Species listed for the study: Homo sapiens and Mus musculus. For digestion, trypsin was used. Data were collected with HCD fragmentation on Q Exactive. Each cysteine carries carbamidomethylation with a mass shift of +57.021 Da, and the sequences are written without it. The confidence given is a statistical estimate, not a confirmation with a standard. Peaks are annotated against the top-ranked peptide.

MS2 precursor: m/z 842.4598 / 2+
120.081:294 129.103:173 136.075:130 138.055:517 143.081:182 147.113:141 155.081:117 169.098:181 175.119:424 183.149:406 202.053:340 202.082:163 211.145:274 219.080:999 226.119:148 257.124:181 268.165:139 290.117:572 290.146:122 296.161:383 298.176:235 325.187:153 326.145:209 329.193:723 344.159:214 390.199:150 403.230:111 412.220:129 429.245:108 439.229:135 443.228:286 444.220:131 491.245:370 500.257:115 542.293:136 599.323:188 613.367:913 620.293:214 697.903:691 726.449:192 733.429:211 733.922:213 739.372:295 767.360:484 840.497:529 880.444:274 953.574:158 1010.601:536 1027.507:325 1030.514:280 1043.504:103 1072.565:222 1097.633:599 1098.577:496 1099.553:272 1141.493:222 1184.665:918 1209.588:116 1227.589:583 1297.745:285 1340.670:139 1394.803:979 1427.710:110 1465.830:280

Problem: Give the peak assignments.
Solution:
175.119 y1
290.146 y2
403.230 y3
613.367 y5
726.449 y6
840.497 y7
953.574 y8
1010.601 y9
1097.633 y10
1184.665 y11
1297.745 y12
1394.803 y13
697.903 y13²⁺
1465.830 y14
733.429 y14²⁺
219.080 b2
290.117 b3
500.257 b5
155.081 b2-CH4SO
226.119 b3-CH4SO
169.098 int. AP
183.149 int. PL-CO
211.145 int. PL
298.176 int. PLS
325.187 int. NLP

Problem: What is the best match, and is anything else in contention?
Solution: AM[Oxidation]APLSSGINLPLLDR
Probability: 99%
Lower-ranked matches: n/a
Likely co-fragmented peptide: AANSLEAFIFETQDK [z=2] - b2 143.081, y1 147.113, b3 257.124, b4 344.159, y3 390.199, y4 491.245, y5 620.293, y6 767.360, y7 880.444, y8 1027.507, y10 1227.589, y11 1340.670, y12 1427.710